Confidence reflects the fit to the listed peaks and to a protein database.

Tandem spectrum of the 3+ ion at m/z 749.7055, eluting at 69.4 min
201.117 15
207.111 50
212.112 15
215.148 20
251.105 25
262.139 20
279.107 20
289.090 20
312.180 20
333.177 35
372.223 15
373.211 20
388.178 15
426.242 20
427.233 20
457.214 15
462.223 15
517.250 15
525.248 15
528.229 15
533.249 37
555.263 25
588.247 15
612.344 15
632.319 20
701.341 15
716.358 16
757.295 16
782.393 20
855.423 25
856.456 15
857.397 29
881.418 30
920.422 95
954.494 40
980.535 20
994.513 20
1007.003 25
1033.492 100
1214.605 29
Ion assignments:
262.139: y2 +DK
333.177: y3 +A
462.223: y4 +E
533.249: y5 +A
632.319: y6 +V
920.422: y8 +C[+57.0215]Q
1033.492: y9 +I
517.250: y9^2+
1007.003: y19^2+
1214.605: b12
701.341: y13-18^2+
207.111: a2
Putative IDs:
* SFPTINPATGEVIC[+57.0215]QVAEADK - 0.90
Molecular formula: C97H155N25O34S; Precursor mass error: +2.6 ppm; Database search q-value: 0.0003; Order not fixed by the main ion series: S1-F2, P3-V12, C14-Q15, D20-K21

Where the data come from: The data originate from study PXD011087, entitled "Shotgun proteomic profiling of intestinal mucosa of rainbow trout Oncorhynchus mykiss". Species sampled: Oncorhynchus mykiss. Sample details: material: posterior intestinal mucosa; treatment: Yersinia ruckeri biotype 2 (A7959-11) bath exposure; time: 3 days post exposure; extract: FASP tryptic digest. The protease here was trypsin. Instrument of acquisition: TripleTOF 5600.